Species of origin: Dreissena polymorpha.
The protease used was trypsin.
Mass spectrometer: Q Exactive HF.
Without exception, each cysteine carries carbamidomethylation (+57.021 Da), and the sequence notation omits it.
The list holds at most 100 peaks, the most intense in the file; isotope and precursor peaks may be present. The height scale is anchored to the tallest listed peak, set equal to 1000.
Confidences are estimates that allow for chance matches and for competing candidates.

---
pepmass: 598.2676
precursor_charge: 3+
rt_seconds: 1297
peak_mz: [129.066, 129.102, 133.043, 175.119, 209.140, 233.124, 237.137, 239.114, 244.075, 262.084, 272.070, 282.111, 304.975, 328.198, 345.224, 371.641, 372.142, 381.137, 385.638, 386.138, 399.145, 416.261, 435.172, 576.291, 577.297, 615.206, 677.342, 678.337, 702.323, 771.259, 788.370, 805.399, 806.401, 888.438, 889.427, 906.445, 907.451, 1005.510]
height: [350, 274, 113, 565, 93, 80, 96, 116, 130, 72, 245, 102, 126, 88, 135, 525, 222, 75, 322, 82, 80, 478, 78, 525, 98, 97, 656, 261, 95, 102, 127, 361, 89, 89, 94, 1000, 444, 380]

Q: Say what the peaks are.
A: {"175.119": "y(1)", "345.224": "y(3)", "416.261": "y(4)", "576.291": "y(5)", "677.342": "y(6)", "805.399": "y(7)", "906.445": "y(8)", "1005.510": "y(9)", "702.323": "y(12)^2+", "328.198": "y(3)-NH3", "788.370": "y(7)-NH3", "888.438": "y(8)-H2O", "889.427": "y(8)-NH3", "272.070": "b(2)-NH3", "771.259": "b(6)-NH3", "385.638": "b(6)-H2O^2+", "435.172": "b(7)-H2O^2+", "209.140": "internal-HV-CO", "237.137": "internal-HV", "239.114": "internal-TH", "244.075": "internal-CT-H2O", "262.084": "internal-CT", "399.145": "internal-CTH", "133.043": "imm. C(cam)", "386.138": "b(6)-H2O^2+ 13C", "577.297": "y(5) 13C", "806.401": "y(7) 13C", "907.451": "y(8) 13C"}

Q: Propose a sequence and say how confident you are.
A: {"QCTCTHVTQTCAAVR": "firm"}